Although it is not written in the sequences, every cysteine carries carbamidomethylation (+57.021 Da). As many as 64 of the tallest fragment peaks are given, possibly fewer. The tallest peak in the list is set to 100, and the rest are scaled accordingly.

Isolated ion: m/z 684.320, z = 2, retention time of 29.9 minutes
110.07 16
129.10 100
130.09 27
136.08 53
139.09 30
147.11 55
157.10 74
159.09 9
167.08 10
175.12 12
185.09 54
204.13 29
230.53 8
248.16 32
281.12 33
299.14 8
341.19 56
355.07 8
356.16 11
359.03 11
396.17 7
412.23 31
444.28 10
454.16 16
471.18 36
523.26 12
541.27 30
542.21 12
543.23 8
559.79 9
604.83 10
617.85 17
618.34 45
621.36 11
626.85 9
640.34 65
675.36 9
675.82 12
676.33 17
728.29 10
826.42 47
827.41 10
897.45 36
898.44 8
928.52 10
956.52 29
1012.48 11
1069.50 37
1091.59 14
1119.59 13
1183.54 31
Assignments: 147.11 = y1 +K | 204.13 = y2 +G | 341.19 = y3 +H | 412.23 = y4 +A | 541.27 = y5 +E | 640.34 = y6 +V | 826.42 = y7 +W | 897.45 = y8 +A | 1012.48 = y9 +D | 1069.50 = y10 +G | 1183.54 = y11 +N | 185.09 = b2 +(+26)-AS | 299.14 = b3 +N | 356.16 = b4 +G | 471.18 = b5 +D | 542.21 = b6 +A | 728.29 = b7 +W | 129.10 = y1-H2O | 130.09 = y1-NH3 | 523.26 = y5-H2O | 167.08 = b2-H2O | 281.12 = b3-H2O | 454.16 = b5-NH3 | 157.10 = a2 | 110.07 = H immonium | 159.09 = W immonium
Sequences that fit:
1. (+26)-ASNGDAWVEAHGK: 85%
Mods: an acetaldehyde adduct on the N-terminus | Share of listed intensity explained: 68% | Backbone bonds with an ion: 11 of 12 | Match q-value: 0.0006 | Protein match: Stress-70 protein, mitochondrial (HSPA9, P38646) | Protein positions: 147-159

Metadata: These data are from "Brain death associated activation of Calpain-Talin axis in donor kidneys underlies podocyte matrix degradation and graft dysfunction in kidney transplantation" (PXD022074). The sample was taken from Homo sapiens. Conditions of this sample: run type: fraction series; material: kidney cortex biopsy, pooled; fraction: gel slice 10. Digested with trypsin. For these measurements the instrument was Q Exactive HF.